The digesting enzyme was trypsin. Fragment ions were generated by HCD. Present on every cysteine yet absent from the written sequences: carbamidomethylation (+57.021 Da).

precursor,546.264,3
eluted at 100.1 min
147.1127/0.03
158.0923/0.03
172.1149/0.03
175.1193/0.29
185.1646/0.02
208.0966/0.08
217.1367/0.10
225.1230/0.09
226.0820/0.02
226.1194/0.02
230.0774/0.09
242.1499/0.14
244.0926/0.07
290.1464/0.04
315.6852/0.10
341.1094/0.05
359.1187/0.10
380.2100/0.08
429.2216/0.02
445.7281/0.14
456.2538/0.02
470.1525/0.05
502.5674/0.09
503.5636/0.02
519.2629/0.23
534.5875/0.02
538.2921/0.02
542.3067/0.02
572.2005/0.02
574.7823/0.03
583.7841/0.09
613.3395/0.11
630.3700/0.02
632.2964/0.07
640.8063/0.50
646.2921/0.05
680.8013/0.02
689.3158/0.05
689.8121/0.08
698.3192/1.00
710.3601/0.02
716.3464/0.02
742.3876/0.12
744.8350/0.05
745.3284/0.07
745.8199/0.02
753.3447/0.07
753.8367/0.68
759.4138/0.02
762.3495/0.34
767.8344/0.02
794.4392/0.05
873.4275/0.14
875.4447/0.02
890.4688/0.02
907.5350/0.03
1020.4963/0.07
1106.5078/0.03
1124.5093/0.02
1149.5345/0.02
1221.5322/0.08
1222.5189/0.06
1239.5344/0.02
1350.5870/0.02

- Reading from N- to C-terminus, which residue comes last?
  Arginine [R].

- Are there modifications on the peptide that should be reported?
  No modification to report.

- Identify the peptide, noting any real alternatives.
  LQDNEFMEALRDR [confident, 99%]

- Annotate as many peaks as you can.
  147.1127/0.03 ?
158.0923/0.03 y1-NH3
172.1149/0.03 ?
175.1193/0.29 y1
185.1646/0.02 ?
208.0966/0.08 ?
217.1367/0.10 ?
225.1230/0.09 b2-NH3
226.0820/0.02 ?
226.1194/0.02 ?
230.0774/0.09 internal DN
242.1499/0.14 b2
244.0926/0.07 internal QD
290.1464/0.04 y2
315.6852/0.10 y5²⁺
341.1094/0.05 internal DNE-H2O
359.1187/0.10 internal DNE
380.2100/0.08 y6²⁺
429.2216/0.02 y3-NH3
445.7281/0.14 y7²⁺
456.2538/0.02 internal ALRD
470.1525/0.05 ?
502.5674/0.09 ?
503.5636/0.02 ?
519.2629/0.23 y8²⁺
534.5875/0.02 ?
538.2921/0.02 ?
542.3067/0.02 y4-NH3
572.2005/0.02 ?
574.7823/0.03 y9-H2O²⁺
583.7841/0.09 y9²⁺
613.3395/0.11 y5-NH3
630.3700/0.02 y5
632.2964/0.07 y10-NH3²⁺
640.8063/0.50 y10²⁺
646.2921/0.05 ?
680.8013/0.02 ?
689.3158/0.05 y11-H2O²⁺
689.8121/0.08 y11-NH3²⁺
698.3192/1.00 y11²⁺
710.3601/0.02 ?
716.3464/0.02 ?
742.3876/0.12 y6-NH3
744.8350/0.05 ?
745.3284/0.07 ?
745.8199/0.02 ?
753.3447/0.07 y12-H2O²⁺
753.8367/0.68 y12-NH3²⁺
759.4138/0.02 y6
762.3495/0.34 y12²⁺
767.8344/0.02 ?
794.4392/0.05 ?
873.4275/0.14 y7-NH3
875.4447/0.02 ?
890.4688/0.02 ?
907.5350/0.03 ?
1020.4963/0.07 y8-NH3
1106.5078/0.03 ?
1124.5093/0.02 ?
1149.5345/0.02 y9-NH3
1221.5322/0.08 ?
1222.5189/0.06 ?
1239.5344/0.02 ?
1350.5870/0.02 ?

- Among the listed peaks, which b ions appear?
  b2.